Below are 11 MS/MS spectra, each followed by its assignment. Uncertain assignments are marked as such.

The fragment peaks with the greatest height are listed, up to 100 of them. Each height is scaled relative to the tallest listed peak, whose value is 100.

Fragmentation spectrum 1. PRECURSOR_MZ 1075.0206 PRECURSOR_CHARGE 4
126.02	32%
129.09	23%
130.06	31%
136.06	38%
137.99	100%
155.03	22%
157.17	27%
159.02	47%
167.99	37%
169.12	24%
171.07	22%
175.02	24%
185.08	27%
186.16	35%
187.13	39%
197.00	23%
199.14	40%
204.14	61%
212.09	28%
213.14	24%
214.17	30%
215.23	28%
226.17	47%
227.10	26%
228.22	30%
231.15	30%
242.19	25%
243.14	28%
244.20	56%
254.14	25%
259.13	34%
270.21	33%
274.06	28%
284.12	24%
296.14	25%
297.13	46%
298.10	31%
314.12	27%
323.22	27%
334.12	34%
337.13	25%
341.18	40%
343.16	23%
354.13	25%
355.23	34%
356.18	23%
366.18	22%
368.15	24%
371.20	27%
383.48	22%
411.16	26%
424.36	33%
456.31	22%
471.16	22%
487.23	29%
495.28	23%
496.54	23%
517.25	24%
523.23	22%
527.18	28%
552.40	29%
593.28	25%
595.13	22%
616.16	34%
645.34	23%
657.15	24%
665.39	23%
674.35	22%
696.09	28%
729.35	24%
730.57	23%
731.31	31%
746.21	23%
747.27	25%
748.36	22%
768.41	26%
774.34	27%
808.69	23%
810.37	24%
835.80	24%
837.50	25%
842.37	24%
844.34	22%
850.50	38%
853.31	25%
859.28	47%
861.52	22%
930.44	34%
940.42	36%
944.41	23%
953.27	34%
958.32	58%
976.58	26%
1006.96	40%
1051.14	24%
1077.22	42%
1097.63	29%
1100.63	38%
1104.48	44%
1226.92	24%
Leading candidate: none found
Precursor neutral mass: 4296.053 Da

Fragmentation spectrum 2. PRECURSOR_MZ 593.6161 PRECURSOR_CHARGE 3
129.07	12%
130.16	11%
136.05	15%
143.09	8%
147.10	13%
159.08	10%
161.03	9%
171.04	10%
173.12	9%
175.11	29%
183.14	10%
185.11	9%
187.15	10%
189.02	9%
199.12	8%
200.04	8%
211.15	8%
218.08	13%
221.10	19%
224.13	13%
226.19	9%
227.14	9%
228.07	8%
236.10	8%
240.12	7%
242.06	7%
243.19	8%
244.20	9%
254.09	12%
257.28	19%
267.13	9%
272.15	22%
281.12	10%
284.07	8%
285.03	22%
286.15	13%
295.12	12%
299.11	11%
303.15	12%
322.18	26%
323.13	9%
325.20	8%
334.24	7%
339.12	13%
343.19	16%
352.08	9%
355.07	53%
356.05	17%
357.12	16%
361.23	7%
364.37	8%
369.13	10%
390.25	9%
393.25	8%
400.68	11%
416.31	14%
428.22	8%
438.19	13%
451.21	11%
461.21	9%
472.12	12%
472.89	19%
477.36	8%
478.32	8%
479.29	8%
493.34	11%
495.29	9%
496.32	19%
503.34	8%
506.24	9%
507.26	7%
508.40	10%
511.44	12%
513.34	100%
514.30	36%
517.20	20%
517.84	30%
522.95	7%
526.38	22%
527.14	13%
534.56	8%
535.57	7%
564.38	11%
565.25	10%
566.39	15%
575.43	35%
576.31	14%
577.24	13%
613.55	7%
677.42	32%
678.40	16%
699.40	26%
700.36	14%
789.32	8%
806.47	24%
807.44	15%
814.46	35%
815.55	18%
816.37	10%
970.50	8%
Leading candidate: TSTAPSS[+79.9663]PGVDSVPLQR (tentative); alternatively TST[+79.9663]APSSPGVDSVPLQR (speculative); alternatively TSTAPS[+79.9663]SPGVDSVPLQR (speculative); alternatively TS[+79.9663]TAPSSPGVDSVPLQR (speculative)
The fragments leave the site open.
Organism: Mus musculus; Precursor neutral mass: 1777.826 Da
What each peak is (best match):
* 513.34 = y4
* 514.30 = y4 M+1
* 814.46 = y7
* 575.43 = b12-H2O 2+
* 175.11 = y1
* 699.40 = y6
* 272.15 = b3-H2O
* 815.55 = y7 M+1
* 343.19 = b4-H2O
* 416.31 = y3
* 700.36 = y6 M+1
* 303.15 = y2
* 171.04 = b2-H2O
* 161.03 = a2
* 189.02 = b2
* 534.56 = y10 2+
* 970.50 = y9
* 361.23 = b4

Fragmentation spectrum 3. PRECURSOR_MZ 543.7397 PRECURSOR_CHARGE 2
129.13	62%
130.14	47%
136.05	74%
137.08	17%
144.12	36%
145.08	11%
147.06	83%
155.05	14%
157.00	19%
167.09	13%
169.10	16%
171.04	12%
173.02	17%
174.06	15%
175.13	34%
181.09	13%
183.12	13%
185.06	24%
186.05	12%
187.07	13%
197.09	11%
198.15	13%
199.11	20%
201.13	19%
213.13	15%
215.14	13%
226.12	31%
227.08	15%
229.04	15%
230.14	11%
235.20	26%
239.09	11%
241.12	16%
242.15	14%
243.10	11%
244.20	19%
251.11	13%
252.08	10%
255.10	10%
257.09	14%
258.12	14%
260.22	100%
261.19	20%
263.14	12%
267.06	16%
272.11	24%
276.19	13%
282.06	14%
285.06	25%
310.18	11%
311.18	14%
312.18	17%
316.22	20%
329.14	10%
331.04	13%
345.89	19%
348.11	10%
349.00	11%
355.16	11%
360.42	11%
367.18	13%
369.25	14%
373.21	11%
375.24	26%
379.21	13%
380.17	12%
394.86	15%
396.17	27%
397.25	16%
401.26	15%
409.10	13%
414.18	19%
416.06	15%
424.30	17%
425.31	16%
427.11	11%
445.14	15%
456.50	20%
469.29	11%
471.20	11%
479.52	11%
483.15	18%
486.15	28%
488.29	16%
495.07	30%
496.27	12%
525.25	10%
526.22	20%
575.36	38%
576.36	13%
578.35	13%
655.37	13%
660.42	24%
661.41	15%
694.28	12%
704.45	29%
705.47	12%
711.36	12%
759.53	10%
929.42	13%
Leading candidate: S[+79.9663]SQESLDIK (fair); alternatively SS[+79.9663]QESLDIK (speculative)
The fragments leave the site open.
Organism: Mus musculus; Precursor neutral mass: 1085.465 Da
What each peak is (best match):
* 260.22 = y2
* 147.06 = y1
* 129.13 = y1-H2O
* 575.36 = y5
* 704.45 = y6
* 375.24 = y3
* 285.06 = b3-H3PO4
* 157.00 = b2-H3PO4
* 414.18 = b4-H3PO4
* 488.29 = y4
* 576.36 = y5 M+1
* 705.47 = y6 M+1
* 694.28 = b6-H2O
* 355.16 = a3
* 255.10 = b2

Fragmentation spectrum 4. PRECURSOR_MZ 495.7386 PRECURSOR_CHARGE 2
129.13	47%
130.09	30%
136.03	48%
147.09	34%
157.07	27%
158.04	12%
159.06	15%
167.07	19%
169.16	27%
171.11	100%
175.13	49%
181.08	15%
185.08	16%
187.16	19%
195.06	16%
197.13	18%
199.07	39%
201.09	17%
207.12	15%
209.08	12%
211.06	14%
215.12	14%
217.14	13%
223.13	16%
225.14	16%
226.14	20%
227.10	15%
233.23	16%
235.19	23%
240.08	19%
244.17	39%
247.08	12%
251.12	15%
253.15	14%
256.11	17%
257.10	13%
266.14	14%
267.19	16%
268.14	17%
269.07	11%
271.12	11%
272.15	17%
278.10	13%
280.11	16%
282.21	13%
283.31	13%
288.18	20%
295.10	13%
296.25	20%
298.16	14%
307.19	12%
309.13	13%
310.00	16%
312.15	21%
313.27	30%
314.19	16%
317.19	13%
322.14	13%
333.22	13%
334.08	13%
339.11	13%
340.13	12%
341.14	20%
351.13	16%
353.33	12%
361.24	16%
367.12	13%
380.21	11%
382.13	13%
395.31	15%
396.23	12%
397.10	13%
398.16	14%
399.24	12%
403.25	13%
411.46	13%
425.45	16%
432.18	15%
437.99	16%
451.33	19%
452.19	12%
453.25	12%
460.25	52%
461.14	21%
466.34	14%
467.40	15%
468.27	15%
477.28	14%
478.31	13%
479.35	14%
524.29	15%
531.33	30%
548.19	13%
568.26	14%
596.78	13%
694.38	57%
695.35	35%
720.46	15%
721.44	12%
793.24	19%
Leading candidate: VVYAFS[+79.9663]PK (firm)
Modifications: phosphorylation on S6; Theoretical neutral mass: 989.4623 Da; Organism: Mus musculus; Precursor neutral mass: 989.463 Da
What each peak is:
* 171.11 = a2
* 694.38 = y6-H3PO4
* 460.25 = y4-H3PO4
* 136.03 = imm(Y)
* 129.13 = y1-H2O
* 244.17 = y2
* 199.07 = b2
* 147.09 = y1
* 313.27 = y3-H3PO4
* 531.33 = y5-H3PO4
* 461.14 = y4-H3PO4 M+1
* 181.08 = b2-H2O

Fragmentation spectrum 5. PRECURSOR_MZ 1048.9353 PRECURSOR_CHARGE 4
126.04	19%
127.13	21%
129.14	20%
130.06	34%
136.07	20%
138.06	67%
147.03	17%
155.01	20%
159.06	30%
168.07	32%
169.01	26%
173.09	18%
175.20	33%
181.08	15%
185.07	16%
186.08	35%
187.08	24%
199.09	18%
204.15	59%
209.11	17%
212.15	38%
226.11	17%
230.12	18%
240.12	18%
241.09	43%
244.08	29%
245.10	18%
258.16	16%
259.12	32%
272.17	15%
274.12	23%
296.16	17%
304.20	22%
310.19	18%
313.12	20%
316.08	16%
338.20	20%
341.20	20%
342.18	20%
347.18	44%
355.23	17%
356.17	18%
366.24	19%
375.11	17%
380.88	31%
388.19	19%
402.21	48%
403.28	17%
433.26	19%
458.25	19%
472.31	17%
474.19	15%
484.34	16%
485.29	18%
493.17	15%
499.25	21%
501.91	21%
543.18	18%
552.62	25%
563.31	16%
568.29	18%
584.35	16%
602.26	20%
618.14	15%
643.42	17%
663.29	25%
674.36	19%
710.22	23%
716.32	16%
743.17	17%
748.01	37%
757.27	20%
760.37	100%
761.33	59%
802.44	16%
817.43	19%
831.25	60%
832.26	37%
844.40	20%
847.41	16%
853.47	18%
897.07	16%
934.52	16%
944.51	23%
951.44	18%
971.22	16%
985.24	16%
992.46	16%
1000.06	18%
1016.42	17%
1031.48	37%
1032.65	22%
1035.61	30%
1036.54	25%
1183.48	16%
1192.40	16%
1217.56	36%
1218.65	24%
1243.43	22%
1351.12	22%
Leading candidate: unidentified
Precursor neutral mass: 4191.712 Da

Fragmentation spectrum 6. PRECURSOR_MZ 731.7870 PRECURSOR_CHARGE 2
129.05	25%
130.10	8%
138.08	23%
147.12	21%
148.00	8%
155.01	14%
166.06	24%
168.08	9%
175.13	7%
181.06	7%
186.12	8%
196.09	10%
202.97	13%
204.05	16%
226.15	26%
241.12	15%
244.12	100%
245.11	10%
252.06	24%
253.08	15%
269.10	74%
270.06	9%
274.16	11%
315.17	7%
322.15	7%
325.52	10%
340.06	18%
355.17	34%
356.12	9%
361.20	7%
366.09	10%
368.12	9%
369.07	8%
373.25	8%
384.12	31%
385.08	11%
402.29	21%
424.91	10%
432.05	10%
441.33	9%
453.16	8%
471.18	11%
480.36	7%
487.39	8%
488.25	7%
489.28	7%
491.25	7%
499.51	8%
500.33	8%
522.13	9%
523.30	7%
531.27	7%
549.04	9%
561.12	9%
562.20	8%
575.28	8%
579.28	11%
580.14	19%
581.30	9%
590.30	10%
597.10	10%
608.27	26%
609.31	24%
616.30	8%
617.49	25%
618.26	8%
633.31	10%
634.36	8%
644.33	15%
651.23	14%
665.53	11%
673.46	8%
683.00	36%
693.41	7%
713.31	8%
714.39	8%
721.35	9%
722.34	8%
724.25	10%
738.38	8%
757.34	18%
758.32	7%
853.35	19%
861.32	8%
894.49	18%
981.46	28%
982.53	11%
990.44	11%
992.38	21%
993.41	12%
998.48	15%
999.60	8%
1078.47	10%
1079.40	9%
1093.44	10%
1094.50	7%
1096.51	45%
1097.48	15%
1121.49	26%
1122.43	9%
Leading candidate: MHDSHLS[+79.9663]SDEPK (fair); alternatively MHDSHLSS[+79.9663]DEPK (speculative)
The fragments leave the site open.
Organism: Mus musculus; Precursor neutral mass: 1461.559 Da
What each peak is (best match):
* 244.12 = y2
* 269.10 = b2
* 1096.51 = y10-H3PO4
* 683.00 = precursor-H3PO4 2+
* 355.17 = y3-H2O
* 384.12 = b3
* 981.46 = y9-H3PO4
* 226.15 = y2-H2O
* 608.27 = b5
* 1121.49 = b10-H3PO4
* 129.05 = y1-H2O
* 147.12 = y1
* 992.38 = y8 or b9-H3PO4
* 580.14 = a5
* 757.34 = y7-H3PO4
* 894.49 = y8-H3PO4
* 1097.48 = y10-H3PO4 M+1
* 644.33 = y6-H3PO4
* 241.12 = a2
* 471.18 = b4
* 982.53 = y9-H3PO4 M+1
* 385.08 = b3 M+1
* 724.25 = y6-H2O
* 590.30 = b5-H2O
* 366.09 = b3-H2O
* 721.35 = b6
* 1122.43 = b10-H3PO4 M+1
* 1079.40 = y9
* 373.25 = y3
* 453.16 = b4-H2O
* 575.28 = y5
* 531.27 = y9-H2O 2+
* 491.25 = y9-H3PO4 2+
* 758.32 = y7-H3PO4 M+1

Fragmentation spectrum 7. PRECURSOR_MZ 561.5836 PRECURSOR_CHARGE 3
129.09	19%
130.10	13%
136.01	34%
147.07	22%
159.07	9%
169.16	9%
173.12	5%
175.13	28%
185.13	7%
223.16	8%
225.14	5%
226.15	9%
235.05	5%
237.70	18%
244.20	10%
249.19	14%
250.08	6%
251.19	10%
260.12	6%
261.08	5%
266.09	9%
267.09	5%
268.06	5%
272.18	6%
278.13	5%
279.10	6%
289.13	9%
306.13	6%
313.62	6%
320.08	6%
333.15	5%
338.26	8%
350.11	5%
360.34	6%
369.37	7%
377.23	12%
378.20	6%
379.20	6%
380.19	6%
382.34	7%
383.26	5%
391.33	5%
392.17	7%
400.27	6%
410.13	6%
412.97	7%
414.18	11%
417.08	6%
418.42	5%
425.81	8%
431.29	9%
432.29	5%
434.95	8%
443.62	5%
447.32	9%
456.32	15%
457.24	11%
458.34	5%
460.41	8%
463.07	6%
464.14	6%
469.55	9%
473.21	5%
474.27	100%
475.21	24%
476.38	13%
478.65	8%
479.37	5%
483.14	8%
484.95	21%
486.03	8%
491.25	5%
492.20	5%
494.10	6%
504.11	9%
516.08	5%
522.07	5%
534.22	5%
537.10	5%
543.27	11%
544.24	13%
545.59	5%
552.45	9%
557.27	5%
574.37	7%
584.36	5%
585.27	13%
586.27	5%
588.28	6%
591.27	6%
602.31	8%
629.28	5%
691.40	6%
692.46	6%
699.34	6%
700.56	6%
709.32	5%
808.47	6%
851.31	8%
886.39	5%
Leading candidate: SSYLHQT[+79.9663]SPQPAMR (tentative); alternatively SSYLHQTS[+79.9663]PQPAMR (tentative)
The fragments leave the site open.
Organism: Mus musculus; Precursor neutral mass: 1681.729 Da
What each peak is (best match):
* 474.27 = y4
* 136.01 = imm(Y)
* 175.13 = y1 or b2
* 475.21 = y4 M+1
* 147.07 = a2
* 237.70 = y4 2+
* 456.32 = y4-H2O
* 585.27 = y5-NH3
* 377.23 = y3
* 289.13 = y2-NH3
* 602.31 = y5
* 338.26 = b3
* 306.13 = y2
* 400.27 = b7-H3PO4 2+
* 588.28 = b5
* 586.27 = y5-NH3 M+1
* 886.39 = b8-H3PO4

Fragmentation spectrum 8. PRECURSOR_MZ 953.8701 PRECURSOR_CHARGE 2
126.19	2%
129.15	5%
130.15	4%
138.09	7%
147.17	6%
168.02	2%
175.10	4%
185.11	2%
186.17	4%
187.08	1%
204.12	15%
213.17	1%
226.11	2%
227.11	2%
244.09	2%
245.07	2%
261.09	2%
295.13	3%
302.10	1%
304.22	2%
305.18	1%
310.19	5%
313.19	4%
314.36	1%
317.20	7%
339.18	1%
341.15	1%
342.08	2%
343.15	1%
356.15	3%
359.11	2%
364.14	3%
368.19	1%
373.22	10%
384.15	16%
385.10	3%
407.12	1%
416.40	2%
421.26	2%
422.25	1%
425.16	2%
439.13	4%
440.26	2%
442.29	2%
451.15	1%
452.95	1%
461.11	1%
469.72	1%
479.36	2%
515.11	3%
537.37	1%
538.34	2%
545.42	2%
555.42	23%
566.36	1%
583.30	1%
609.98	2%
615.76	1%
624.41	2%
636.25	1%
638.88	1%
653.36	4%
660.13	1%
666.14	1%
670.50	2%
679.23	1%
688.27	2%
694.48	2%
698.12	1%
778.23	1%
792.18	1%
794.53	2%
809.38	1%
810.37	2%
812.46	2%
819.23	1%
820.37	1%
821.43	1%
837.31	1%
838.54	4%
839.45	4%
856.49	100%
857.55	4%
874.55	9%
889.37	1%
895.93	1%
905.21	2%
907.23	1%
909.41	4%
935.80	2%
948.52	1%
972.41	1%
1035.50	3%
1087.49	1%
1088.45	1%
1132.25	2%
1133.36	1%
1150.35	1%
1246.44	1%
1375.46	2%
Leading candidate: ENDPEHDES[+79.9663]DNEVLGK (firm)
Modifications: phosphorylation on S9; Theoretical neutral mass: 1905.7266 Da; Organism: Mus musculus; Precursor neutral mass: 1905.726 Da
What each peak is:
* 204.12 = y2
* 317.20 = y3
* 147.17 = y1
* 129.15 = y1-H2O
* 186.17 = y2-H2O
* 439.13 = b4-NH3
* 1035.50 = b9-H3PO4
* 244.09 = b2
* 359.11 = b3
* 545.42 = y5
* 1150.35 = b10-H3PO4
* 1087.49 = y10-H3PO4
* 1088.45 = y10-H3PO4 M+1

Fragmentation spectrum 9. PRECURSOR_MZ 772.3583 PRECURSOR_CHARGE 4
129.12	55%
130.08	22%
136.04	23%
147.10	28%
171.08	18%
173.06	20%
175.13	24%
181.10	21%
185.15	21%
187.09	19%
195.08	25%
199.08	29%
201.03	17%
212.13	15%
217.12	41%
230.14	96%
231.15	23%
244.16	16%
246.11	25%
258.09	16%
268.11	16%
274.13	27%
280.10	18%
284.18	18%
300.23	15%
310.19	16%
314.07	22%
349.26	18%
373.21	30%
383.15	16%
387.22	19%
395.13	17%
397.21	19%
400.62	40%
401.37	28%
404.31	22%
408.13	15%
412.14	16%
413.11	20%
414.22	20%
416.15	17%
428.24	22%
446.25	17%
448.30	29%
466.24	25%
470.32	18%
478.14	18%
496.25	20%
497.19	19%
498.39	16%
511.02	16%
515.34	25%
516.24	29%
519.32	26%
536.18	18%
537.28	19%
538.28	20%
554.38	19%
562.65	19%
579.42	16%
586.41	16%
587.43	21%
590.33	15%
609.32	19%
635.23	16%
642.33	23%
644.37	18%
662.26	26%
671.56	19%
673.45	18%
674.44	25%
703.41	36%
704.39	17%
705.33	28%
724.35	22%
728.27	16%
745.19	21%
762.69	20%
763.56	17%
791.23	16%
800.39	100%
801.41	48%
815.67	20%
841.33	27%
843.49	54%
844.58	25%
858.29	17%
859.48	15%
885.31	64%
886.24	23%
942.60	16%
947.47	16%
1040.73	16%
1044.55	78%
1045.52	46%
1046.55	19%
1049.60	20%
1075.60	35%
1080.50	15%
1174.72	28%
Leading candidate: TQSESETQESLT[+79.9663]PSEVTKPFPPSDASVK (good); alternatively TQSESETQES[+79.9663]LTPSEVTKPFPPSDASVK (speculative)
The fragments leave the site open.
Modifications: phosphorylation on T12; Theoretical neutral mass: 3085.4017 Da; Organism: Mus musculus; Precursor neutral mass: 3085.404 Da
What each peak is (best match):
* 800.39 = y8
* 230.14 = b2
* 1044.55 = y10
* 885.31 = y17-H3PO4 2+
* 129.12 = y1-H2O
* 843.49 = y16 2+
* 801.41 = y8 M+1
* 1045.52 = y10 M+1
* 703.41 = y7
* 516.24 = b5-NH3
* 147.10 = y1
* 662.26 = b6
* 519.32 = y5
* 246.11 = y2
* 404.31 = y4
* 387.22 = y4-NH3
* 704.39 = y7 M+1
* 947.47 = y9
* 212.13 = b2-H2O

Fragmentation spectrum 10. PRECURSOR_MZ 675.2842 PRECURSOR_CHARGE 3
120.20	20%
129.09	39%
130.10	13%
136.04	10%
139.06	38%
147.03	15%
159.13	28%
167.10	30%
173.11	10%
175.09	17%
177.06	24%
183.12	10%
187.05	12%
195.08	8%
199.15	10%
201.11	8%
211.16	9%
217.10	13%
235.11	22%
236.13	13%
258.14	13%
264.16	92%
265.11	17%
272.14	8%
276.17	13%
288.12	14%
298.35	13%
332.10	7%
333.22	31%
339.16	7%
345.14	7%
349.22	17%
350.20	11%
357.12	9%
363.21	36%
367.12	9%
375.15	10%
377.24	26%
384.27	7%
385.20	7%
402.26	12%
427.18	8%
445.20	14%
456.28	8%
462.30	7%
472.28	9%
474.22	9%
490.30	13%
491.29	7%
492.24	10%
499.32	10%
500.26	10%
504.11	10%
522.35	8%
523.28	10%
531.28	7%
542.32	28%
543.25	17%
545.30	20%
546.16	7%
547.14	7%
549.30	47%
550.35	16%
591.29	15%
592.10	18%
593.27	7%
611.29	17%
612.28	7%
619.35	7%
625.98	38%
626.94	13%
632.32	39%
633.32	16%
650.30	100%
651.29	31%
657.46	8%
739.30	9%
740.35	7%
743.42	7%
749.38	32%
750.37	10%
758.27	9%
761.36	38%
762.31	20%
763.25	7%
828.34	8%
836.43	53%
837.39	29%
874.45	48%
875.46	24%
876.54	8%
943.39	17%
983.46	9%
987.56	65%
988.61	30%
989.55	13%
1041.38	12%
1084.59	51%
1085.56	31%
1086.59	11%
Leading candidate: GFKS[+79.9663]PPCEDFSVTGESEK (firm)
Modifications: phosphorylation on S4; Theoretical neutral mass: 2022.8282 Da; Organism: Mus musculus; Precursor neutral mass: 2022.831 Da
What each peak is:
* 650.30 = y6
* 836.43 = y8
* 549.30 = y5
* 632.32 = y6-H2O
* 129.09 = y1-H2O
* 363.21 = y3
* 749.38 = y7
* 333.22 = b3
* 651.29 = y6 M+1
* 167.10 = b3 2+
* 837.39 = y8 M+1
* 177.06 = a2
* 120.20 = imm(F)
* 943.39 = b9-H3PO4
* 550.35 = y5 M+1
* 147.03 = y1
* 276.17 = y2
* 258.14 = y2-H2O
* 1041.38 = b9
* 402.26 = b4-H3PO4
* 500.26 = b4
* 499.32 = b5-H3PO4
* 492.24 = y4
* 750.37 = y7 M+1
* 474.22 = y4-H2O
* 472.28 = b9-H3PO4 2+ or a4
* 983.46 = y9
* 828.34 = b8-H3PO4
* 531.28 = y5-H2O
* 345.14 = y3-H2O

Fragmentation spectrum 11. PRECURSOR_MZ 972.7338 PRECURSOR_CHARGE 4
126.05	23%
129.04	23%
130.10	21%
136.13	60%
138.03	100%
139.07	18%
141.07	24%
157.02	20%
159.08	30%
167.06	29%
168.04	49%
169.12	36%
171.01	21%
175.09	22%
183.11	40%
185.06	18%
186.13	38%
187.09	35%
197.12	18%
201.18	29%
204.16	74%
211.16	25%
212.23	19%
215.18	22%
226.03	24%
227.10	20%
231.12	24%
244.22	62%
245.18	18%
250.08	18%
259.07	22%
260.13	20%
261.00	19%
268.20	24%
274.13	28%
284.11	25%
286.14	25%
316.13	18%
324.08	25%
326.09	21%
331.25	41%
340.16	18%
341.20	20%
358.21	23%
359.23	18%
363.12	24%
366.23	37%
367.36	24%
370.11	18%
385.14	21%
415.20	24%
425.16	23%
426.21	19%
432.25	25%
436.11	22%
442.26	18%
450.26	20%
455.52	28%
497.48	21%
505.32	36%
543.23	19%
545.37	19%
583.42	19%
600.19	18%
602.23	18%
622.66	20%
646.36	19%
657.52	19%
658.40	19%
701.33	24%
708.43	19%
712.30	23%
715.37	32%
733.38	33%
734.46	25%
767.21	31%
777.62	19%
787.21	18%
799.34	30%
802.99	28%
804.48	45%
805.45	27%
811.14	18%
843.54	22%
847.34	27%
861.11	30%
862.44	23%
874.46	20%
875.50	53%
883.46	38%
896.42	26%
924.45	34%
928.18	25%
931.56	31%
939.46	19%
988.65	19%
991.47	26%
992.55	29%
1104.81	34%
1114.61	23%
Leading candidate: not identified
Precursor neutral mass: 3886.906 Da

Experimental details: Organism of origin: Mus musculus. Mass spectrometer: Orbitrap Fusion Lumos. MS2 resolution: low (0.5 m/z tolerance).